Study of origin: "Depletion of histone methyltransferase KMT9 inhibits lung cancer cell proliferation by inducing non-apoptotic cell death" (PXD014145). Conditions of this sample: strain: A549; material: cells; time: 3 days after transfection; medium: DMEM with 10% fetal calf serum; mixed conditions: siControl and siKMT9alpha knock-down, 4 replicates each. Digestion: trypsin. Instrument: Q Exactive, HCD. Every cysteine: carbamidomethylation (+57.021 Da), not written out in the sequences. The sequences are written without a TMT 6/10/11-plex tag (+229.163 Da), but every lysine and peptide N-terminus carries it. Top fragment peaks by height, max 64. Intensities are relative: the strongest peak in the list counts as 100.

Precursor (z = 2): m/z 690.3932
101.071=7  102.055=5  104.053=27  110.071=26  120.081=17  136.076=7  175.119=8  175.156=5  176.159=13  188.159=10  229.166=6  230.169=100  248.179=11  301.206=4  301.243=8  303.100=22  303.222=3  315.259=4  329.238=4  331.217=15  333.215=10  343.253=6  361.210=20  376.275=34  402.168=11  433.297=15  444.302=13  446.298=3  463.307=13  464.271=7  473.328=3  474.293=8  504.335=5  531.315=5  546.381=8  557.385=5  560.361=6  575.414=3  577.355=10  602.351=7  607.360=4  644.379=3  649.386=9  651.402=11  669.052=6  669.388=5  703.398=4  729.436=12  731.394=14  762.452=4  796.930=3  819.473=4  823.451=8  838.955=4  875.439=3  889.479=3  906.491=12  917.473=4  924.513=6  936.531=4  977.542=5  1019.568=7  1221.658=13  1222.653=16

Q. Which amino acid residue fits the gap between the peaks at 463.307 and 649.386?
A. The peaks are 186.079 apart, matching tryptophan (W) with residue mass 186.079.

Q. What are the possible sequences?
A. MLGAEWSK (confidence 99%)

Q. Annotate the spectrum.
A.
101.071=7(none)  102.055=5(Imm-E)  104.053=27(Imm-M)  110.071=26(none)  120.081=17(none)  136.076=7(none)  175.119=8(none)  175.156=5(none)  176.159=13(none)  188.159=10(none)  229.166=6(none)  230.169=100(whole tag)  248.179=11(none)  301.206=4(none)  301.243=8(none)  303.100=22(none)  303.222=3(none)  315.259=4(none)  329.238=4(none)  331.217=15(none)  333.215=10(a(1))  343.253=6(none)  361.210=20(b(1))  376.275=34(y(1))  402.168=11(none)  433.297=15(none)  444.302=13(none)  446.298=3(a(2))  463.307=13(y(2))  464.271=7(none)  473.328=3(none)  474.293=8(b(2))  504.335=5(none)  531.315=5(b(3))  546.381=8(none)  557.385=5(none)  560.361=6(none)  575.414=3(none)  577.355=10(none)  602.351=7(b(4))  607.360=4(none)  644.379=3(none)  649.386=9(y(3))  651.402=11(none)  669.052=6(none)  669.388=5(none)  703.398=4(a(5))  729.436=12(none)  731.394=14(b(5))  762.452=4(none)  796.930=3(none)  819.473=4(none)  823.451=8(none)  838.955=4(none)  875.439=3(none)  889.479=3(a(6))  906.491=12(y(6))  917.473=4(b(6))  924.513=6(none)  936.531=4(none)  977.542=5(none)  1019.568=7(y(7))  1221.658=13(none)  1222.653=16(none)

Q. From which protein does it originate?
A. SWI/SNF-related matrix-associated actin-dependent regulator of chromatin subfamily E member 1-related (HMG20B, Q9P0W2), residues 103 to 110.

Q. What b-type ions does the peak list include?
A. b1, b2, b3, b4, b5 and b6.

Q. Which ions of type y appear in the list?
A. y1, y2, y3, y6 and y7.

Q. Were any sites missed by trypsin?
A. Zero missed sites.